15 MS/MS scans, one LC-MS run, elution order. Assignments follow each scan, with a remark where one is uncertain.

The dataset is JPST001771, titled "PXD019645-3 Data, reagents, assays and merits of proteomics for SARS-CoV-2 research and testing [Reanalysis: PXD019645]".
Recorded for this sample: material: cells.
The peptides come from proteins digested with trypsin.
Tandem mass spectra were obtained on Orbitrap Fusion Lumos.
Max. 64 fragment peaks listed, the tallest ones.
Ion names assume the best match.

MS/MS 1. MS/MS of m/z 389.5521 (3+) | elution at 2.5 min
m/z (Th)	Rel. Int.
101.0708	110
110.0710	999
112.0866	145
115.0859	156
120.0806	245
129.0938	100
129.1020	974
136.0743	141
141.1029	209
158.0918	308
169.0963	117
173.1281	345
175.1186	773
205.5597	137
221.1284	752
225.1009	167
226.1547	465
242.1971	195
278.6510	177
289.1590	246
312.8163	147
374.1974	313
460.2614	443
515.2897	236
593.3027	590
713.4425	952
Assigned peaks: none made
Proposed peptide: unidentified

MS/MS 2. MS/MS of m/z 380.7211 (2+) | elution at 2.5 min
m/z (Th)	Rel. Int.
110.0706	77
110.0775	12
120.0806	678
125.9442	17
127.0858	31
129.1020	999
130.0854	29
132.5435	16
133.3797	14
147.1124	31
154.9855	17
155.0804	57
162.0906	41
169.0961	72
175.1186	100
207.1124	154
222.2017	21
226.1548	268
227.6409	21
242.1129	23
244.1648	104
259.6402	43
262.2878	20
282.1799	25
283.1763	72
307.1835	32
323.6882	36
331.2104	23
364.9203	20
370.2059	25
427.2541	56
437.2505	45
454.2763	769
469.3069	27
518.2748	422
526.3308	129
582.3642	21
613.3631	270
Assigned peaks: immonium F 120.0806; y1-18 129.1020; y1-17 130.0854; y1 147.1124; a2 207.1124; y2-18 226.1548; internal SGP 242.1129; y2 244.1648; internal GPK 283.1763; y6(2+) 307.1835; internal SGPK 370.2059; y4 469.3069; y5 526.3308; y6 613.3631
Proposed peptide: FSGPKPK (prob. 85%); something unlisted (prob. 15%)

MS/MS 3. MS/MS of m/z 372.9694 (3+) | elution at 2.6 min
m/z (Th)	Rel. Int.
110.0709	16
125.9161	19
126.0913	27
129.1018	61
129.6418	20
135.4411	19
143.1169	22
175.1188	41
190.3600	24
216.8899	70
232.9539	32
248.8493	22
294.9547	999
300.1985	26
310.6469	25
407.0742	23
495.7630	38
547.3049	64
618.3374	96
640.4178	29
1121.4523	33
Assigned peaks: none made
Proposed peptide: no reliable match

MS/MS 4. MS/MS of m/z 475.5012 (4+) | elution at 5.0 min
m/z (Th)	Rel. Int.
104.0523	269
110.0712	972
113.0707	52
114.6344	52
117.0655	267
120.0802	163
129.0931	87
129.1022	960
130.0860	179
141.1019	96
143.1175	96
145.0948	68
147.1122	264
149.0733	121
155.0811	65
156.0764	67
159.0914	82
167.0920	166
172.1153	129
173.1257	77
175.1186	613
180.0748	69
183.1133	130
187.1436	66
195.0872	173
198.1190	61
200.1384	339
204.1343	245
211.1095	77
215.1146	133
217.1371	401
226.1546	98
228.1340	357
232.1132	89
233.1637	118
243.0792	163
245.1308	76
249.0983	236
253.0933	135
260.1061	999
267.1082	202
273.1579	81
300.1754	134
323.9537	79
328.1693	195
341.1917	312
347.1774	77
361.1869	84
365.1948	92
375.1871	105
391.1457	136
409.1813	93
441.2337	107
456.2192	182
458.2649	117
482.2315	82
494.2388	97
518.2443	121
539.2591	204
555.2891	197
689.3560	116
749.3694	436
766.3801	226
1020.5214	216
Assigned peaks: none made
Proposed peptide: unidentified

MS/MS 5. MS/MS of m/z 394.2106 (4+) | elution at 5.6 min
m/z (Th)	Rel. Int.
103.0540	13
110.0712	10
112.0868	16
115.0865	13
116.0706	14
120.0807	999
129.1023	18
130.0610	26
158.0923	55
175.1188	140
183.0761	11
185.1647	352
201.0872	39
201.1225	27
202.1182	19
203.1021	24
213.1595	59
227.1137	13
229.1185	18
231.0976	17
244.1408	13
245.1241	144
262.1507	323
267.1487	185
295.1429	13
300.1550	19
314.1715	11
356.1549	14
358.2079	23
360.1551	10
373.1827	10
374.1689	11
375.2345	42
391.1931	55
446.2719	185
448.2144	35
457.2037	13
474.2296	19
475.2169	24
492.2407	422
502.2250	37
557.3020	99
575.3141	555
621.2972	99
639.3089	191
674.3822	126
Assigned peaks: none made
Proposed peptide: unidentified

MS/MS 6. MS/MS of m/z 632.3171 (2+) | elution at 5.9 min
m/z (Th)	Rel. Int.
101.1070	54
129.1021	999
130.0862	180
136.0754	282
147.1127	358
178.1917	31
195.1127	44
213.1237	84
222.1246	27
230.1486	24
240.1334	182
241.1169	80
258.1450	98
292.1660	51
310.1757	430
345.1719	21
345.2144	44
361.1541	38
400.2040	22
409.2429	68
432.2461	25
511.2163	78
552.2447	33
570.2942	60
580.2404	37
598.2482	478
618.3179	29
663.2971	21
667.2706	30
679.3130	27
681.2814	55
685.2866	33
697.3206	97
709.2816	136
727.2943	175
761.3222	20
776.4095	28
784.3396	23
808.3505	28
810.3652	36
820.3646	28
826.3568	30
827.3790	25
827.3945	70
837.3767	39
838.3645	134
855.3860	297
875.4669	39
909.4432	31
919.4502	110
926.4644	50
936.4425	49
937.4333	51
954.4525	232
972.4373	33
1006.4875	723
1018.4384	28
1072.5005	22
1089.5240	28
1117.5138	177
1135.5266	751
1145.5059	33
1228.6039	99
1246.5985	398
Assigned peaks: none made
Proposed peptide: none found

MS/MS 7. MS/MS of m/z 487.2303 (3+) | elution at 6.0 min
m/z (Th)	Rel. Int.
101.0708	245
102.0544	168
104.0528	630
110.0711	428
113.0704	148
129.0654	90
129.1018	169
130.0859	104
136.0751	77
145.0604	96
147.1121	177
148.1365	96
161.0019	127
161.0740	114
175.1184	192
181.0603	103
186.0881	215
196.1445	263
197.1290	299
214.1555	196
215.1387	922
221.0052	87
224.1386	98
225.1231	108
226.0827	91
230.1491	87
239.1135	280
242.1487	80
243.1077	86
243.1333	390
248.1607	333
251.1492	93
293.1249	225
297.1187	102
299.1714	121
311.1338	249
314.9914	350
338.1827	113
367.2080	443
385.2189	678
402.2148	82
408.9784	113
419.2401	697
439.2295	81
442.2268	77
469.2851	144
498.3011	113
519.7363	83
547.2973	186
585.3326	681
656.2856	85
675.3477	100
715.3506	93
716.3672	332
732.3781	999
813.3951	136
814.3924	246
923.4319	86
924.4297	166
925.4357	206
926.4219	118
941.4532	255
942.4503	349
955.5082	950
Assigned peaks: none made
Proposed peptide: no confident match

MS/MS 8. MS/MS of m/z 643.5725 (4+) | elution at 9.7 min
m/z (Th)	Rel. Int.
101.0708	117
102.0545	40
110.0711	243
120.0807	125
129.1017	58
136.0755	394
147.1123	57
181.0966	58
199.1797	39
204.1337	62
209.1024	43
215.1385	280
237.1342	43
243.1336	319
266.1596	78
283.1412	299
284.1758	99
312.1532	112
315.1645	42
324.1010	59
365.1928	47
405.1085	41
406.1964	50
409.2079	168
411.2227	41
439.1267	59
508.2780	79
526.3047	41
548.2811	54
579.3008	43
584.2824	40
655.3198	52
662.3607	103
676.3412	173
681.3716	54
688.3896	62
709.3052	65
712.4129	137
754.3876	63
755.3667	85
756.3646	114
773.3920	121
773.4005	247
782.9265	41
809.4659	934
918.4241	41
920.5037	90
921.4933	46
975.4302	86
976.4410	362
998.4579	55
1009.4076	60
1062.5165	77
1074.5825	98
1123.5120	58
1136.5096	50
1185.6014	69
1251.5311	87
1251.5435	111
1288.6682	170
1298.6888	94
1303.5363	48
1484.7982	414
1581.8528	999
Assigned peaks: none made
Proposed peptide: no peptide assigned

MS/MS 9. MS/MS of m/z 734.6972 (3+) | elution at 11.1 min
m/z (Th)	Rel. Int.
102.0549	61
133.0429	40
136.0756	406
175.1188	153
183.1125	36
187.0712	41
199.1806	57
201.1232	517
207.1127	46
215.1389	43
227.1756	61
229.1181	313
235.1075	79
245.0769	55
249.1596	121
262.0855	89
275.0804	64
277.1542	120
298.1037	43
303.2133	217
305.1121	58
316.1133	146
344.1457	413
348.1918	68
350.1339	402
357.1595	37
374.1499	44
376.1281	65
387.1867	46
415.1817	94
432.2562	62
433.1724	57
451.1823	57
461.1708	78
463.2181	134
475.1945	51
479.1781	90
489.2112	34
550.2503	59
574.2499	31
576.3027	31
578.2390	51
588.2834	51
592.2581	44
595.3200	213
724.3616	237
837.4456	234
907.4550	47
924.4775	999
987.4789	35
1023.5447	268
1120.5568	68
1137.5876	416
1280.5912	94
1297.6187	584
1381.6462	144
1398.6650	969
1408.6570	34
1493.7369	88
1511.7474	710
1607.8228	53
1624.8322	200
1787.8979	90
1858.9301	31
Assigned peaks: none made
Proposed peptide: unknown

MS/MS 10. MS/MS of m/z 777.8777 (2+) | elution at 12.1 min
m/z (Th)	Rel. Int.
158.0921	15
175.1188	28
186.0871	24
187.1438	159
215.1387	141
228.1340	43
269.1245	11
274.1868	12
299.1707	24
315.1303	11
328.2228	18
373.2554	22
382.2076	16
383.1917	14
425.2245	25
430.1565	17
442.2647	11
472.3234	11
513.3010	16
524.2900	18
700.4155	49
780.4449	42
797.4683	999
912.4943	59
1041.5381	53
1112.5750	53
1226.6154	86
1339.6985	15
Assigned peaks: none made
Proposed peptide: GGNTMTGDAIDYLVK (prob. 40%); something unlisted (prob. 60%)

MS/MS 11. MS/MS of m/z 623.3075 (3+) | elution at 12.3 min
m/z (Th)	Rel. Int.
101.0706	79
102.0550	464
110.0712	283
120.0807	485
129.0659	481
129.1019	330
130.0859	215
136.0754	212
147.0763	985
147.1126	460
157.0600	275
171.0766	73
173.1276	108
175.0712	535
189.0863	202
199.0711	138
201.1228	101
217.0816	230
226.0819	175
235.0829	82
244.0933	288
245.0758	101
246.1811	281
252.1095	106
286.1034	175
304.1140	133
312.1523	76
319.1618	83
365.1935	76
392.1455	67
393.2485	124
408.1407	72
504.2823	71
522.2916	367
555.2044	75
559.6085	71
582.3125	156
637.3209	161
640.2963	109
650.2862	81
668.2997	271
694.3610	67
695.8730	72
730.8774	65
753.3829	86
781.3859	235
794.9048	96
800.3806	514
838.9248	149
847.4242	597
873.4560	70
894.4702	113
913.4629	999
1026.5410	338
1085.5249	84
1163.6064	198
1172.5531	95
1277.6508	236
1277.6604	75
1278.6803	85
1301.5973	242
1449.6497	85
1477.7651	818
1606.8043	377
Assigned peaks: none made
Proposed peptide: no confident match

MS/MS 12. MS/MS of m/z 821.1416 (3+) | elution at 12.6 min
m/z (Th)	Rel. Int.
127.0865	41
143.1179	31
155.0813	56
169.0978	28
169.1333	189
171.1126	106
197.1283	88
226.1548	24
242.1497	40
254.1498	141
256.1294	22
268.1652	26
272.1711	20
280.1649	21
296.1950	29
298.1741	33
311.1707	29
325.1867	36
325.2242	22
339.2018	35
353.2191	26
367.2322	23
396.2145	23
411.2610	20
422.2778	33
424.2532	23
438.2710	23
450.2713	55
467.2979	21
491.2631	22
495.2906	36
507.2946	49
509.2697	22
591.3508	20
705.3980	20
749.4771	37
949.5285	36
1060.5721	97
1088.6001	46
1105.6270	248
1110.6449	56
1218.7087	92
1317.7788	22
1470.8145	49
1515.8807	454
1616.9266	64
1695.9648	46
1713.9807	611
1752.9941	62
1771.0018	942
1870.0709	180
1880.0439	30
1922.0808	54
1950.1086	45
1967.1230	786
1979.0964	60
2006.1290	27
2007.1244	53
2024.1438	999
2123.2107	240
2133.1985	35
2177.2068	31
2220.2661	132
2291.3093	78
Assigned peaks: none made
Proposed peptide: none found

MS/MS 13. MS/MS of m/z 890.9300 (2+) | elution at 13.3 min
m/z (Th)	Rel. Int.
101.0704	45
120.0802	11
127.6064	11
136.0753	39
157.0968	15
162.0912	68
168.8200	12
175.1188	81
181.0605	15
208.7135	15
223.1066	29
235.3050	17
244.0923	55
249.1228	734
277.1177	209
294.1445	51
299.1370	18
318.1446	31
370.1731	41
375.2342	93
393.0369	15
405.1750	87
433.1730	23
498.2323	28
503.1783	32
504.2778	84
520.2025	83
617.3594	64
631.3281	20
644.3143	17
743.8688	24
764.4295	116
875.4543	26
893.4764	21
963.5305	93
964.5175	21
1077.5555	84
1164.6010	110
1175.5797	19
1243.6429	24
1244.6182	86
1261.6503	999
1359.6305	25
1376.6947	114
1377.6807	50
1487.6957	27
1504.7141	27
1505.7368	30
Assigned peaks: none made
Proposed peptide: unidentified

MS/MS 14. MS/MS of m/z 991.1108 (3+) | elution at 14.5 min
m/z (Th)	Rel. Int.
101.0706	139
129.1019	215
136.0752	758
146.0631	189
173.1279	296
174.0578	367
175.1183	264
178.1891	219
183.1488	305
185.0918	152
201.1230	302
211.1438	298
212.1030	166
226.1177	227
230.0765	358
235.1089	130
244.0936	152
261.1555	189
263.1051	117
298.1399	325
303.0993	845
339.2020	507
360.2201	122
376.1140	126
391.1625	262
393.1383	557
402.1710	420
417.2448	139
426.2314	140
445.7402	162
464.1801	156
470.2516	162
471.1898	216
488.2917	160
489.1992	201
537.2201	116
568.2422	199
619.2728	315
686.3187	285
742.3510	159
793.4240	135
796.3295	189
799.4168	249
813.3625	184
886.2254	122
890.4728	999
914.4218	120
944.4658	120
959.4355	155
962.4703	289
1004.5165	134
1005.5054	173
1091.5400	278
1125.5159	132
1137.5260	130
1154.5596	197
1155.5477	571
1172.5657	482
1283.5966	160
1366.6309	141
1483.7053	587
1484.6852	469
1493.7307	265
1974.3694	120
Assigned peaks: none made
Proposed peptide: no peptide assigned

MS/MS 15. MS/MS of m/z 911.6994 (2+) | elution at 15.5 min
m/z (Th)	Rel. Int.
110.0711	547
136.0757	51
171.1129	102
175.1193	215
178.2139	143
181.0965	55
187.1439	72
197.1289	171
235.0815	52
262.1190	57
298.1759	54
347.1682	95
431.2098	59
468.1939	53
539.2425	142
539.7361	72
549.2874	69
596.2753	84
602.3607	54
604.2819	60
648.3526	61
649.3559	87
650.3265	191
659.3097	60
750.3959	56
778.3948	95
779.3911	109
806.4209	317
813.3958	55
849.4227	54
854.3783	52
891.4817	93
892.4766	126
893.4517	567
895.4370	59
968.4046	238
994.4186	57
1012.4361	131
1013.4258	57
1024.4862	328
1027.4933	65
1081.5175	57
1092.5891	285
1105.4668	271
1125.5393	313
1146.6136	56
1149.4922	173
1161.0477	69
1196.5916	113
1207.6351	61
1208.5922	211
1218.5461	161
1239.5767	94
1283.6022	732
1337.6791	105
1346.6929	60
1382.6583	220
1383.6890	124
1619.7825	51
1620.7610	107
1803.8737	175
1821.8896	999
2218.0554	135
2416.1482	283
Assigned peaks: none made
Proposed peptide: none found